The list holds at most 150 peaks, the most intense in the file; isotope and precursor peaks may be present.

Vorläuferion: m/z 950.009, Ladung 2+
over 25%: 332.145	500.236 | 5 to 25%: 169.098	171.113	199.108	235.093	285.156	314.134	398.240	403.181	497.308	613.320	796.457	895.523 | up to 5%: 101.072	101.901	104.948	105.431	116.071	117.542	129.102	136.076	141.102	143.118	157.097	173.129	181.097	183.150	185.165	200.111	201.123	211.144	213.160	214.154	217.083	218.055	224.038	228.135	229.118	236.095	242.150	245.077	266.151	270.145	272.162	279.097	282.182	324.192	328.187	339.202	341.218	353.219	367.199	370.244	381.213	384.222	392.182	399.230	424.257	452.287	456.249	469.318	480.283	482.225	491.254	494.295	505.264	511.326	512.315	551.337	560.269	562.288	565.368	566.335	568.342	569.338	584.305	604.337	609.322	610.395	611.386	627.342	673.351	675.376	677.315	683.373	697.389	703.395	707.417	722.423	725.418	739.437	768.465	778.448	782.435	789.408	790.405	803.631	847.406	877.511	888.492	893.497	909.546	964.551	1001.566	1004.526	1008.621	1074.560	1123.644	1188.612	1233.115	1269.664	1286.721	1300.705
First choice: GVQLVLDAVLDYLPAPTD 99%
Theoretical neutral mass: 1898.0037 Da
Backbone bonds with an ion: 14 of 17
Protein match: Elongation factor G (fusA, P80868)
Taxon: Bacillus subtilis
Measured neutral mass: 1898.003 Da
Cleavage: one end was not made by the enzyme
Order taken from the database: G1-V2, L10-D11, T17-D18
Peak identities:
101.072	imm(Q)
129.102	a2+
136.076	imm(Y)
141.102	internal PA-CO
143.118	internal AV-CO
157.097	b2+
169.098	internal PA
171.113	internal AV
181.097	internal PT-H2O
183.150	internal LP-CO
185.165	internal LV-CO
199.108	internal PT
200.111	internal PT 13C
201.123	internal LD-CO
211.144	internal LP
213.160	internal LV
214.154	internal QL-CO
217.083	y2-H2O+
228.135	internal VQ
229.118	internal LD
235.093	y2+
236.095	y2+ 13C
242.150	internal QL
266.151	internal PAP
270.145	internal APT
279.097	internal DY
282.182	internal LPA
285.156	b3+
314.134	y3-H2O+
328.187	internal VLD
332.145	y3+
341.218	internal VQL
367.199	internal PAPT
370.244	a4+
381.213	b4-NH3+
392.182	internal LDY
398.240	b4+
403.181	y4+
480.283	b5-NH3+
482.225	y5-H2O+
491.254	internal VLDY
497.308	b5+
500.236	y5+
505.264	internal LDYL
610.395	b6+
613.320	y6+
725.418	b7+
768.465	a8+
778.448	b8-H2O+
796.457	b8+
877.511	b9-H2O+
895.523	b9+
1123.644	b11+
1269.664	b12-NH3+

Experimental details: The sample comes from Bacillus subtilis subsp. subtilis str. 168. Sample conditions: strain: 168. Enzyme: trypsin. Tandem mass spectra were obtained on Q Exactive.